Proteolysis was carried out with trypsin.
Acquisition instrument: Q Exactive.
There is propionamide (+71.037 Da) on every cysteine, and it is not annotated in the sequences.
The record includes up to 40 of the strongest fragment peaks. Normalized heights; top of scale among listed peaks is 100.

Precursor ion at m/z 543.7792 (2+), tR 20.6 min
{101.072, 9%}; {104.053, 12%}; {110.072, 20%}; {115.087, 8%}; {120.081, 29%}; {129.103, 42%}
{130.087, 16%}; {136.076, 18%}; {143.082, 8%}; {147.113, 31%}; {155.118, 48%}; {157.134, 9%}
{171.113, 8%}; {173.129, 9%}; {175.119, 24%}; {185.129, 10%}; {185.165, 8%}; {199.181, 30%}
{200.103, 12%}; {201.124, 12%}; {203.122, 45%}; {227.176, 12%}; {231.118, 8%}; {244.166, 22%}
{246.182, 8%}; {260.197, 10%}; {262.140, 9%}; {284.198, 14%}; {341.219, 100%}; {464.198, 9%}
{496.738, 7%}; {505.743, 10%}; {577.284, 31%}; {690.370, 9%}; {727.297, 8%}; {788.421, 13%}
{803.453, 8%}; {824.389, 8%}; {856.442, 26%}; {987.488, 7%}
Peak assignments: 104.053 is imm. M | 129.103 is y_1-H2O+ | 130.087 is y_1-NH3+ | 147.113 is y_1+ | 203.122 is a_2+ | 231.118 is b_2+ | 244.166 is y_2+ | 341.219 is y_3+ | 856.442 is y_8+ | 987.488 is y_9+
Proposed sequence: VMSEEGLPPK [almost certain]
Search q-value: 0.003
Residues whose order the peaks leave open: S3-L7